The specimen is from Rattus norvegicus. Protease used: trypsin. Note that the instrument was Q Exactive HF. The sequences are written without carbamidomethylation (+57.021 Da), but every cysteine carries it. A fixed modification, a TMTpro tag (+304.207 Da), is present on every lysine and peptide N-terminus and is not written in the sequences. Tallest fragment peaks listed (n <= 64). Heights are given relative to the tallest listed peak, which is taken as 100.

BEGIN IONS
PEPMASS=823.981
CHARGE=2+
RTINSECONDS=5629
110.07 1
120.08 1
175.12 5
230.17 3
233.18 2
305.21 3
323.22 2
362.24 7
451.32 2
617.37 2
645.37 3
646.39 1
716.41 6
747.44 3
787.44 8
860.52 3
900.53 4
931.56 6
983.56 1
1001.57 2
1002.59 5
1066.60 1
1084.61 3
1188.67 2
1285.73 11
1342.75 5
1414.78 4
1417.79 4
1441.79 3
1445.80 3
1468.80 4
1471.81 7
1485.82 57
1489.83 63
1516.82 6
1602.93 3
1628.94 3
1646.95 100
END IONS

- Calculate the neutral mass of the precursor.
  The calculation (m/z − 1.00728) × 2 returns 1645.947 Da.

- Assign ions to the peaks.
  175.12 [y1], 305.21 [cleaved tag], 362.24 [b1], 617.37 [a3], 645.37 [b3], 646.39 [y6], 716.41 [b4], 747.44 [y7], 787.44 [b5], 860.52 [y8], 900.53 [b6], 931.56 [y9], 983.56 [b7-H2O], 1001.57 [b7], 1002.59 [y10], 1084.61 [b8-H2O], 1188.67 [y11], 1285.73 [y12], 1646.95 [p]

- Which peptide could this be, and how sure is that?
  GPWAALTTLSGLR (99%)